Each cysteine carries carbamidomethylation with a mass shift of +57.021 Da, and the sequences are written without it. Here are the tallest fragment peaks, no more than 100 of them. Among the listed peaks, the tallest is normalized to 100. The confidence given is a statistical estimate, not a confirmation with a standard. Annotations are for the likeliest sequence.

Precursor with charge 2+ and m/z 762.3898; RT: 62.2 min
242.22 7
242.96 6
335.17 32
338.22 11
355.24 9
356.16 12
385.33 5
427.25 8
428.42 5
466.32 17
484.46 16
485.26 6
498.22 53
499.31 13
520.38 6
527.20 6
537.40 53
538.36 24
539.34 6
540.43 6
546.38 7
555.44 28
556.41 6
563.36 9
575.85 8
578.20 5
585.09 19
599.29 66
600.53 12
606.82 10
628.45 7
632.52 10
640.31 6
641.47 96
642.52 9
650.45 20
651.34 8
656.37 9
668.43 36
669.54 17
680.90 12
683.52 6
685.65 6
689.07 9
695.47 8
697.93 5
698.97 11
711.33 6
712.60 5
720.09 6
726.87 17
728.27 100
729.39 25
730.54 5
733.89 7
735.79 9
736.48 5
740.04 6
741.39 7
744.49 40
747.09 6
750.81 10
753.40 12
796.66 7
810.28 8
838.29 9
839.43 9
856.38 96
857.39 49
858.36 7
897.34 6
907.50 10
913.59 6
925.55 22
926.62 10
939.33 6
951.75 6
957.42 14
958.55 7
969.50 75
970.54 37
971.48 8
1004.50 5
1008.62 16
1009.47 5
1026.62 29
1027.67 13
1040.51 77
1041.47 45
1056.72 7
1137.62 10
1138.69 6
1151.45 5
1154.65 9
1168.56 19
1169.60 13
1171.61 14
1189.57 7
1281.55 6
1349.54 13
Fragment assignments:
  335.17 y2
  498.22 y3
  599.29 y4
  728.27 y5
  856.38 y6
  969.50 y7
  1040.51 y8
  1168.56 y9
  585.09 y9++
  1281.55 y10
  641.47 y10++
  697.93 y11++
  356.16 b3
  555.44 b5
  668.43 b6
  925.55 b8
  1026.62 b9
  1189.57 b10
  1349.54 b11
  711.33 y5-NH3
  1151.45 y9-NH3
  632.52 y10-H2O++
  689.07 y11-H2O++
  338.22 b3-H2O
  466.32 b4-H2O
  537.40 b5-H2O
  650.45 b6-H2O
  907.50 b8-H2O
  1008.62 b9-H2O
  1171.61 b10-H2O
  753.40 parent-H2O++
  499.31 y3 isotope
  556.41 b5 isotope
  669.54 b6 isotope
  729.39 y5 isotope
  857.39 y6 isotope
  926.62 b8 isotope
  970.54 y7 isotope
  1027.67 b9 isotope
  1041.47 y8 isotope
  1169.60 y9 isotope
Likeliest peptide: EILQALQETYCR - 0.99
Elemental formula: C65H106N18O22S
Theoretical neutral mass: 1522.7450 Da
Error: +13.2 ppm
Backbone bonds with an ion: 11 of 11
Residues the ladder does not order: none

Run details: Sample details: organism: Azotobacter chroococcum; strain: NCIMB 8003; material: cells. The protease used was trypsin. The peptide ions were fragmented by CID; the mass spectrometer was Orbitrap Fusion. Expect fragment mass errors of up to 0.5 m/z.